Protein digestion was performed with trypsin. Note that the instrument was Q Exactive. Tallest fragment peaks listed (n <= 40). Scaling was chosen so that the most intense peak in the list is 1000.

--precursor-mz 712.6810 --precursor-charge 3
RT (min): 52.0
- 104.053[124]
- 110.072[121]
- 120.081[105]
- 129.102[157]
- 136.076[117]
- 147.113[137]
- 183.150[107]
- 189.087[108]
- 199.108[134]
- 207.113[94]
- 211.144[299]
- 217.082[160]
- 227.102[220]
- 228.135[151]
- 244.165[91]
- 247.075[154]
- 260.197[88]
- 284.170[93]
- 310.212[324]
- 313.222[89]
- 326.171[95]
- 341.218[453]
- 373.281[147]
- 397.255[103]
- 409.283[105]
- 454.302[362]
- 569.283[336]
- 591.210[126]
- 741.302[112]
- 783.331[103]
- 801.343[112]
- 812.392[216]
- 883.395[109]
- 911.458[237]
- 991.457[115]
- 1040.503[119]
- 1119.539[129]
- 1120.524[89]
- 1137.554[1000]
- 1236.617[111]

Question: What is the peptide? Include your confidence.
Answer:
1. MDENTPLVVPEVNEGDLHK [0.99]

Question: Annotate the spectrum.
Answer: 104.053 = imm(M); 110.072 = imm(H); 129.102 = y1-H2O; 147.113 = y1; 183.150 = internal PL-CO; 199.108 = internal TP; 211.144 = internal PL; 227.102 = internal PE; 247.075 = b2; 284.170 = y2; 310.212 = internal PLV; 326.171 = internal VPE; 397.255 = y3; 409.283 = internal PLVV; 569.283 = y10++; 591.210 = b5; 783.331 = b7-H2O; 801.343 = b7; 812.392 = y7; 883.395 = b8-NH3; 911.458 = y8; 1040.503 = y9; 1119.539 = y10-H2O; 1120.524 = y10-NH3; 1137.554 = y10; 1236.617 = y11

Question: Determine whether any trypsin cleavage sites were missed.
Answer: Missed sites: 0.

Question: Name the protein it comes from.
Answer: Aspartate-semialdehyde dehydrogenase (asd, A0AAP4DIW5), residues 102 to 120.